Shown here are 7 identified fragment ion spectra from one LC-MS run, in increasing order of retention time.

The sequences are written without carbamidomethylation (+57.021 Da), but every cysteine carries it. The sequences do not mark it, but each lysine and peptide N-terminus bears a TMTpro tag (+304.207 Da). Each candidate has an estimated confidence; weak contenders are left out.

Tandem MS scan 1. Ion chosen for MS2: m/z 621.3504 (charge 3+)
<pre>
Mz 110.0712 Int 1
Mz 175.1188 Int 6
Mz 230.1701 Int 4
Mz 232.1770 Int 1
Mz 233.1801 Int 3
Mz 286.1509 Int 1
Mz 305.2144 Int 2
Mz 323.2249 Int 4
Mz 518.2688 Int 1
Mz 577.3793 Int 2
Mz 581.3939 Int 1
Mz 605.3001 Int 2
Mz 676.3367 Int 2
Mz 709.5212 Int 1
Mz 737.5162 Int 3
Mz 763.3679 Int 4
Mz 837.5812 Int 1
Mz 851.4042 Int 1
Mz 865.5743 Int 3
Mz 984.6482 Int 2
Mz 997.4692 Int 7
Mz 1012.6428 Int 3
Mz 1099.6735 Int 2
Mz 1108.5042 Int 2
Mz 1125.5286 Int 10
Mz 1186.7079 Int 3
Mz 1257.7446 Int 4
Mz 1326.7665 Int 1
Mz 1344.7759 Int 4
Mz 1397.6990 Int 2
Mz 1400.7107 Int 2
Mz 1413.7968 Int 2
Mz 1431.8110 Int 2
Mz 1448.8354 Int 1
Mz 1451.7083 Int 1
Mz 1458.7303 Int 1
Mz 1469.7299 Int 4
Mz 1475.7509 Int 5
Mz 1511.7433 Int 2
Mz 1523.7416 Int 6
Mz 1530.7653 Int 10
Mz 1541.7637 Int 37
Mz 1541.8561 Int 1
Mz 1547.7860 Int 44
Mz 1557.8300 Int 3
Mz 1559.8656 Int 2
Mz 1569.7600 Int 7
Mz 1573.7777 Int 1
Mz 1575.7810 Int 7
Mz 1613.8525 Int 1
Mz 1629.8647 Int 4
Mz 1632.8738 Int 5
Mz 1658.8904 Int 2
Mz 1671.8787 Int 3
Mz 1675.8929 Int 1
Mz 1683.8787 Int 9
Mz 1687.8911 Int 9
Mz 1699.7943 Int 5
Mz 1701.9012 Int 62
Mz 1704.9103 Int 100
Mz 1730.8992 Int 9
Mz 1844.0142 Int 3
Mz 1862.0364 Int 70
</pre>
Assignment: KQFSSASSQQR (prob. 0.90)
Modified residues: only the fixed ones | Bonds covered: 10 of 10
Assigned peaks: 175.12 -> y1, 286.15 -> y2-NH3, 305.21 -> cleaved tag, 518.27 -> y4, 605.30 -> y5, 676.34 -> y6, 709.52 -> a1, 737.52 -> b1, 763.37 -> y7, 837.58 -> a2, 865.57 -> b2, 984.65 -> a3, 997.47 -> y9, 1012.64 -> b3, 1099.67 -> b4, 1108.50 -> y10-NH3, 1125.53 -> y10, 1186.71 -> b5, 1257.74 -> b6, 1326.77 -> b7-H2O, 1344.78 -> b7, 1413.80 -> b8-H2O, 1431.81 -> b8, 1541.86 -> b9-H2O, 1559.87 -> b9, 1862.04 -> p

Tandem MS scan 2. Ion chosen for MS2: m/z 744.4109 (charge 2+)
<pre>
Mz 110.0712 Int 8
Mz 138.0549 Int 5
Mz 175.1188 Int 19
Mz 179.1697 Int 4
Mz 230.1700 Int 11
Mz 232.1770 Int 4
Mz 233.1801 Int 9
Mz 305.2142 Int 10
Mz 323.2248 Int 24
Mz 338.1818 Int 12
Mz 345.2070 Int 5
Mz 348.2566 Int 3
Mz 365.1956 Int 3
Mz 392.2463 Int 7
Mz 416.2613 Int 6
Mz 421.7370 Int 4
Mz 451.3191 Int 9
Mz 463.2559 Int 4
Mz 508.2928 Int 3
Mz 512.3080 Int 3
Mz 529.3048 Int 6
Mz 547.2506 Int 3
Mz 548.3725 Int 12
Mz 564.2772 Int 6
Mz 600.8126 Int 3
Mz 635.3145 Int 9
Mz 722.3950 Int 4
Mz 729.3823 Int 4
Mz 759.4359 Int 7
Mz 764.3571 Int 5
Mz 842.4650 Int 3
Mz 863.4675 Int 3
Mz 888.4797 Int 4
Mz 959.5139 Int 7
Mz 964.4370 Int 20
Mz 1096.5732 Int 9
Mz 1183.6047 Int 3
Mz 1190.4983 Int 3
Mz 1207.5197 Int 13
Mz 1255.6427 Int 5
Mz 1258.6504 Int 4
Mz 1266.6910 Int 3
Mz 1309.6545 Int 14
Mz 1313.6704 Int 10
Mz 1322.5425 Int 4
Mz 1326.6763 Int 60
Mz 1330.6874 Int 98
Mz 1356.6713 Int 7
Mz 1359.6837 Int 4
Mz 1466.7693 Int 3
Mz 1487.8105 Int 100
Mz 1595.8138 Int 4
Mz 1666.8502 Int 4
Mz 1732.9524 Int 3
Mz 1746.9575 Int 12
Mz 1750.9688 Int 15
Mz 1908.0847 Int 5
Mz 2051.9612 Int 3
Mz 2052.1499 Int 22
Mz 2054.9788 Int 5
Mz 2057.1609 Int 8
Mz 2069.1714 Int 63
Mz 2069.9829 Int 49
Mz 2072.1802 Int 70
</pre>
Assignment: SHAELTEQIR (prob. 0.90)
Modified residues: only the fixed ones | Bonds covered: 8 of 9
Assigned peaks: 110.07 -> imm. H, 175.12 -> y1, 305.21 -> cleaved tag, 392.25 -> b1, 416.26 -> y3, 421.74 -> b5 2+, 463.26 -> b6-H2O 2+, 529.30 -> b2, 600.81 -> b8 2+, 729.38 -> b4, 759.44 -> y6, 842.47 -> b5, 888.48 -> y7, 959.51 -> y8, 1096.57 -> y9, 1487.81 -> p

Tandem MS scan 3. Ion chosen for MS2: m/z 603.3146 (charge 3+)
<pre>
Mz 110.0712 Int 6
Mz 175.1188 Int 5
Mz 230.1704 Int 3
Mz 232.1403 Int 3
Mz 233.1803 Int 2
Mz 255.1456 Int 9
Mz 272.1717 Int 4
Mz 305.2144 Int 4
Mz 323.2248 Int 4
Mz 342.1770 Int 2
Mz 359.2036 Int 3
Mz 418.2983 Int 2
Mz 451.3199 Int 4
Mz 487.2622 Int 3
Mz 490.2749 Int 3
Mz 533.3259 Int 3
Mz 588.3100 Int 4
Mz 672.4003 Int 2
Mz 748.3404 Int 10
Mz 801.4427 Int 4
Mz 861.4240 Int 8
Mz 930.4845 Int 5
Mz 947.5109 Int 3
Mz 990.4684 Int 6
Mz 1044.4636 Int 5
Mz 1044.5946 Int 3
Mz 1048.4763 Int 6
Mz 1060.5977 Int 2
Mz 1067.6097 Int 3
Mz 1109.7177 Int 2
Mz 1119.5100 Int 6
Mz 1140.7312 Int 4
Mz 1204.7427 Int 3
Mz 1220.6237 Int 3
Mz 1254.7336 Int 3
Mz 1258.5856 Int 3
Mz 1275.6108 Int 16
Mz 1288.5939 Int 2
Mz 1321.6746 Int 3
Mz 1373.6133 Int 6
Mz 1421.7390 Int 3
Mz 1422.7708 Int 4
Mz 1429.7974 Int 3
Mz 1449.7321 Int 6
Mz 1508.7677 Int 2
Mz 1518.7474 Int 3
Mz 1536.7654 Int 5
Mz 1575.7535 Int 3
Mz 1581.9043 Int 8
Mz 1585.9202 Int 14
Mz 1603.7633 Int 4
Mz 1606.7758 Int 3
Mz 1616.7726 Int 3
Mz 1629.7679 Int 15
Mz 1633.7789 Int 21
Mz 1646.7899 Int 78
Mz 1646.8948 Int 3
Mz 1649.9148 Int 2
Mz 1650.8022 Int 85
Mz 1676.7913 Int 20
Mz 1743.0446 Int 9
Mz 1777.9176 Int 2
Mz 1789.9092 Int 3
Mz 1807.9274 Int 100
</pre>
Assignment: IDREELCTQSPR (prob. 0.99)
Modified residues: only the fixed ones | Bonds covered: 11 of 11
Assigned peaks: 175.12 -> y1, 255.15 -> y2-NH3, 272.17 -> y2, 305.21 -> cleaved tag, 342.18 -> y3-NH3, 359.20 -> y3, 418.30 -> b1, 487.26 -> y4, 533.33 -> b2, 588.31 -> y5, 672.40 -> b3-NH3, 748.34 -> y6, 801.44 -> b4-NH3, 861.42 -> y7, 930.48 -> b5-NH3, 947.51 -> b5, 990.47 -> y8, 1060.60 -> b6, 1119.51 -> y9, 1220.62 -> b7, 1258.59 -> y10-NH3, 1275.61 -> y10, 1321.67 -> b8, 1373.61 -> y11-NH3, 1421.74 -> a9, 1449.73 -> b9, 1508.77 -> a10, 1518.75 -> b10-H2O, 1536.77 -> b10, 1807.93 -> p

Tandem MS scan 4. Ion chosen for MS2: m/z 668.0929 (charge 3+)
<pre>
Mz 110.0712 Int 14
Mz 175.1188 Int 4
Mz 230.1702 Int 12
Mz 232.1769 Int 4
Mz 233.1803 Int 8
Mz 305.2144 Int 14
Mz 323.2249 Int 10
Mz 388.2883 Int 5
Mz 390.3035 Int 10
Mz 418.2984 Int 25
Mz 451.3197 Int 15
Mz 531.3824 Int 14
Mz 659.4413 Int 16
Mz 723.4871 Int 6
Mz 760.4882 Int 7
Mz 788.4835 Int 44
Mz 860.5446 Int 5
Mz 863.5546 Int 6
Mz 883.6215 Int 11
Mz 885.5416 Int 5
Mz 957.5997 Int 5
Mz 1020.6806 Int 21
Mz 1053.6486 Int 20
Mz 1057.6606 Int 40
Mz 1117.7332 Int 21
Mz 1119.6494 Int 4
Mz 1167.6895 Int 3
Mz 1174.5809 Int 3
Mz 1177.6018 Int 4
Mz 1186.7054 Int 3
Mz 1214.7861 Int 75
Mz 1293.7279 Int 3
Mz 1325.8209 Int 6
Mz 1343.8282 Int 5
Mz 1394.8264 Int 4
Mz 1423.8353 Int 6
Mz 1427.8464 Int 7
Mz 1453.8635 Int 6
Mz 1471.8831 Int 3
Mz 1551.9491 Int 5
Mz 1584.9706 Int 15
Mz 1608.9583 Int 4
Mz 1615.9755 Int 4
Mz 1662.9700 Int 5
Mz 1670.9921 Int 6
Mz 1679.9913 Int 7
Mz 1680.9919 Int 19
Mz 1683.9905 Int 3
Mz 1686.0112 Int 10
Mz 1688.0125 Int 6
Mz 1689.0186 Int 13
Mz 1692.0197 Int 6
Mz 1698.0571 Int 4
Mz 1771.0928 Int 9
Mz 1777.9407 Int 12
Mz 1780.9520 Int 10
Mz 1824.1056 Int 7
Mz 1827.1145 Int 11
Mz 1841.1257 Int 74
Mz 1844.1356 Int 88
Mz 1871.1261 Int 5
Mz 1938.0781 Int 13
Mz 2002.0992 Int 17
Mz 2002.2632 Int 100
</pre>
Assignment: IIQEPPHKK (prob. 0.99)
Modified residues: only the fixed ones | Bonds covered: 8 of 8
Assigned peaks: 110.07 -> imm. H, 305.21 -> cleaved tag, 390.30 -> a1, 418.30 -> b1, 451.32 -> y1, 531.38 -> b2, 659.44 -> b3, 760.49 -> a4, 788.48 -> b4, 883.62 -> y2, 885.54 -> b5, 1020.68 -> y3, 1117.73 -> y4, 1119.65 -> b7, 1214.79 -> y5, 1325.82 -> y6-H2O, 1343.83 -> y6, 1453.86 -> y7-H2O, 1471.88 -> y7, 1551.95 -> b8, 1584.97 -> y8, 2002.26 -> p

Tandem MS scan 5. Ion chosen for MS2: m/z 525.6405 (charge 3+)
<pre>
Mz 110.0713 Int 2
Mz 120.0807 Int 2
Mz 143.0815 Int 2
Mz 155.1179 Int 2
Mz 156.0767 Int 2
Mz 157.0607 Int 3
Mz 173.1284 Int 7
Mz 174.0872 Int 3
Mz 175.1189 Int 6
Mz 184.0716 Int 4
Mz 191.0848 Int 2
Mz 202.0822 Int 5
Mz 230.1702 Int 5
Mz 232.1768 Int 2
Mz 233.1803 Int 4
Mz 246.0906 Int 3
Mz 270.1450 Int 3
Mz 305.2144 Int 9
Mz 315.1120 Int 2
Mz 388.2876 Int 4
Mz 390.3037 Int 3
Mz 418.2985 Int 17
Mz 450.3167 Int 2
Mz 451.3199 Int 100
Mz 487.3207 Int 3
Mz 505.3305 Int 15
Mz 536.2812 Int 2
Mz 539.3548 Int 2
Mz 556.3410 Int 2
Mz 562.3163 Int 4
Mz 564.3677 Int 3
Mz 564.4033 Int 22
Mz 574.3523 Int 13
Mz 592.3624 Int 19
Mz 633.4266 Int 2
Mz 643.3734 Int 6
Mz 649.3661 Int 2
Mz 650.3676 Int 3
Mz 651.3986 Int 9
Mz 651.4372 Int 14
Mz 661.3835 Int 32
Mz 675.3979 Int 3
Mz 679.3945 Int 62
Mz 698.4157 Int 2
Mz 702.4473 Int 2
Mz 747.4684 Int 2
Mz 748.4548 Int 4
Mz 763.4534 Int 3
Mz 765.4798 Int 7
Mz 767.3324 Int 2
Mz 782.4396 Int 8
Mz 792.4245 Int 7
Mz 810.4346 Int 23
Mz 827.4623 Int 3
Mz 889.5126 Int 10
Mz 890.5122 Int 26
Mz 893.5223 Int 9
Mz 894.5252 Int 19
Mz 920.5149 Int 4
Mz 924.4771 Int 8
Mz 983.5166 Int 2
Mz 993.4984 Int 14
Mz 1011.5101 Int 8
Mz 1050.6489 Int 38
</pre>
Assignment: LSSSMNSIK (prob. 0.99)
Modified residues: only the fixed ones | Bonds covered: 8 of 8
Assigned peaks: 174.09 -> internal NS-CO, 184.07 -> internal NS-H2O, 202.08 -> internal NS, 246.09 -> internal MN, 305.21 -> cleaved tag, 390.30 -> a1, 418.30 -> b1, 451.32 -> y1, 487.32 -> b2-H2O, 505.33 -> b2, 564.37 -> a3, 564.40 -> y2, 574.35 -> b3-H2O, 592.36 -> b3, 633.43 -> y3-H2O, 651.40 -> a4, 651.44 -> y3, 661.38 -> b4-H2O, 679.39 -> b4, 747.47 -> y4-H2O, 748.45 -> y4-NH3, 765.48 -> y4, 782.44 -> a5, 792.42 -> b5-H2O, 810.43 -> b5, 924.48 -> b6, 983.52 -> a7, 993.50 -> b7-H2O, 1011.51 -> b7

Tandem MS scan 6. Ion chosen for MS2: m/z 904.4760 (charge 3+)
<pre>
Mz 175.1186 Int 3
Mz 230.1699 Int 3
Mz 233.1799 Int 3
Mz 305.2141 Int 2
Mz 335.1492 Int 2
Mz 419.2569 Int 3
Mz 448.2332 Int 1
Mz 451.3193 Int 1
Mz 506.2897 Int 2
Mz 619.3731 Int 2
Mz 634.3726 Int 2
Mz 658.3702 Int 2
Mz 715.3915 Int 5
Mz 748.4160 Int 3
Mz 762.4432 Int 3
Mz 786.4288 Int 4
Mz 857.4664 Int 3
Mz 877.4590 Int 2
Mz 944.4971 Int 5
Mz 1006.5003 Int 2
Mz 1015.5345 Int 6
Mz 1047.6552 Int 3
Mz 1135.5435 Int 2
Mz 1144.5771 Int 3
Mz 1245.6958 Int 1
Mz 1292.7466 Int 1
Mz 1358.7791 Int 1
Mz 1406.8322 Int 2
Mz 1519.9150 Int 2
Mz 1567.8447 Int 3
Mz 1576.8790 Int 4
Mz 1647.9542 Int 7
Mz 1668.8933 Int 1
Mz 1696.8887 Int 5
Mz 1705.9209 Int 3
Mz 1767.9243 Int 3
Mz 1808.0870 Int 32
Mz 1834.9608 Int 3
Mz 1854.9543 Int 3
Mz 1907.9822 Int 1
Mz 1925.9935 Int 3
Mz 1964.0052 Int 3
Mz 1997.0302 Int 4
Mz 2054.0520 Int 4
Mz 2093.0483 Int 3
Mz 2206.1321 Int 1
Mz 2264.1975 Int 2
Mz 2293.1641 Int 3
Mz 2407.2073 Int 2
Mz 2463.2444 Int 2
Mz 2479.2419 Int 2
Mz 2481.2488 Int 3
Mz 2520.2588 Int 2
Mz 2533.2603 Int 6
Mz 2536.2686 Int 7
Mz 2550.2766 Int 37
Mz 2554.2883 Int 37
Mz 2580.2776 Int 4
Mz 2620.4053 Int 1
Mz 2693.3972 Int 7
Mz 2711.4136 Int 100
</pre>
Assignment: NSIEEEEKEASAAGPIICR (prob. 0.99)
Modified residues: only the fixed ones | Bonds covered: 17 of 18
Assigned peaks: 175.12 -> y1, 305.21 -> cleaved tag, 335.15 -> y2, 419.26 -> b1, 448.23 -> y3, 506.29 -> b2, 619.37 -> b3, 658.37 -> y5, 715.39 -> y6, 748.42 -> b4, 786.43 -> y7, 857.47 -> y8, 877.46 -> b5, 944.50 -> y9, 1006.50 -> b6, 1015.53 -> y10, 1135.54 -> b7, 1144.58 -> y11, 1567.84 -> b8, 1576.88 -> y12, 1668.89 -> a9, 1696.89 -> b9, 1705.92 -> y13, 1767.92 -> b10, 1834.96 -> y14, 1854.95 -> b11, 1907.98 -> b12-H2O, 1925.99 -> b12, 1964.01 -> y15, 1997.03 -> b13, 2054.05 -> b14, 2093.05 -> y16, 2206.13 -> y17, 2264.20 -> b16, 2293.16 -> y18, 2520.26 -> b18-NH3, 2711.41 -> p

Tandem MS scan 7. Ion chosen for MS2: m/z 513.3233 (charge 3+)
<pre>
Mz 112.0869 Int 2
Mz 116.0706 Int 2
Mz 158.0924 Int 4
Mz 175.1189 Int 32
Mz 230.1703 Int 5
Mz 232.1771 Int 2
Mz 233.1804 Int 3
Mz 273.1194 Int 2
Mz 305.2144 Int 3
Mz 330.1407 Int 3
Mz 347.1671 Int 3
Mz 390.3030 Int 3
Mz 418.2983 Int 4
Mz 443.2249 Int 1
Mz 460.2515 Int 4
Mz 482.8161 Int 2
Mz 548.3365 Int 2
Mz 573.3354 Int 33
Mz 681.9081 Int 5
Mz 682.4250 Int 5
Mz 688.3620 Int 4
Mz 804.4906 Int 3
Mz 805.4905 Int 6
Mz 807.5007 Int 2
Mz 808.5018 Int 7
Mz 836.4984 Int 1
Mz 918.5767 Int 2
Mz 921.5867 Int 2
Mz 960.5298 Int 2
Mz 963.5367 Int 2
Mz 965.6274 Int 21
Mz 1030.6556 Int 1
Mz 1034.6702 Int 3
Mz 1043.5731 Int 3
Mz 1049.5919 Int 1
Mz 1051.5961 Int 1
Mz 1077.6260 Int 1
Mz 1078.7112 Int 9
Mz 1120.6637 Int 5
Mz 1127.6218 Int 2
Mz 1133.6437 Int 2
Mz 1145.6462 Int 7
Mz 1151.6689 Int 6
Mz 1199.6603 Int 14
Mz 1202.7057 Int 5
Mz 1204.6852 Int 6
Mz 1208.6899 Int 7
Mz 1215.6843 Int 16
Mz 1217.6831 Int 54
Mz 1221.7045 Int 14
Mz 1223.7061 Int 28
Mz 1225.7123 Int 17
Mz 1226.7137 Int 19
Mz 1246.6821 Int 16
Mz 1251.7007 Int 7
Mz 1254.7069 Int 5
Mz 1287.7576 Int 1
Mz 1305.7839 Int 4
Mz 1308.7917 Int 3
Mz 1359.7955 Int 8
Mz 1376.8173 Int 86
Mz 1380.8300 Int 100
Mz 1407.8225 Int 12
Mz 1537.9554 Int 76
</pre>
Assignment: IKDILGDR (prob. 0.99)
Modified residues: only the fixed ones | Bonds covered: 6 of 7
Assigned peaks: 112.09 -> imm. R-NH3, 158.09 -> y1-NH3, 175.12 -> y1, 273.12 -> y2-NH3, 305.21 -> cleaved tag, 330.14 -> y3-NH3, 347.17 -> y3, 390.30 -> a1, 418.30 -> b1, 443.22 -> y4-NH3, 460.25 -> y4, 573.34 -> y5, 682.43 -> b7 2+, 688.36 -> y6, 965.63 -> b3, 1078.71 -> b4, 1120.66 -> y7, 1537.96 -> p

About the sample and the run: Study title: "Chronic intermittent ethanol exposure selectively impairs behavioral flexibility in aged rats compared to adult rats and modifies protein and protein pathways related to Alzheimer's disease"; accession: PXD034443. This one is from Rattus norvegicus. Recorded for this sample: material: hippocampus; time: aged (70 weeks old at start); tmt mix: ethanol gavage and water gavage rats; fraction: 14. The digest was prepared with trypsin. Recorded on Q Exactive HF.